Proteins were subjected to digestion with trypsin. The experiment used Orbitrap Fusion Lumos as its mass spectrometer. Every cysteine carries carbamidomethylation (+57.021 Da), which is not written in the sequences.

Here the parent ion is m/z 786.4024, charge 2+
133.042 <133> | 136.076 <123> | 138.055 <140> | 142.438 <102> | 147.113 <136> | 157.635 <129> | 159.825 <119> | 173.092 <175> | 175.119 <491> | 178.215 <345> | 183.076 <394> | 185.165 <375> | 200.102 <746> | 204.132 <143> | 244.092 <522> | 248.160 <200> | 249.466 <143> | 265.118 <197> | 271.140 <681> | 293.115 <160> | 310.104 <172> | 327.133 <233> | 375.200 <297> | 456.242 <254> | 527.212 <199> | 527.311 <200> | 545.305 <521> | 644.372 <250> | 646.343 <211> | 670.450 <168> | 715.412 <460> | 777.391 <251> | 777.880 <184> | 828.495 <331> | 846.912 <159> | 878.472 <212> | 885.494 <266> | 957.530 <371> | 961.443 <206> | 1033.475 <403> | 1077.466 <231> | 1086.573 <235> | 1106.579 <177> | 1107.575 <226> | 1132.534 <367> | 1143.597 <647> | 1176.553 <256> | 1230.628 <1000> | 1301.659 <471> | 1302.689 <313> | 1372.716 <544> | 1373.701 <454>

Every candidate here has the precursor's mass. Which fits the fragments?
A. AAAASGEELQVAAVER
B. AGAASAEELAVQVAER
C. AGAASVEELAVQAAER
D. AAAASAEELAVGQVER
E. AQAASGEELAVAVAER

Answer: E
Matched fragment ions of the b and y series: 4 for A, 7 for B, 6 for C, 1 for D and 14 for E.

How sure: 99%
Identified fragments:
ion	m/z
y1	175.119
b2-NH3	183.076
b2	200.102
b3	271.140
y3	375.200
y5	545.305
y6	644.372
y7	715.412
p-H2O^2+	777.391
p-NH3^2+	777.880
y8	828.495
y9	957.530
y10	1086.573
y11	1143.597
y12	1230.628
y13	1301.659
y14	1372.716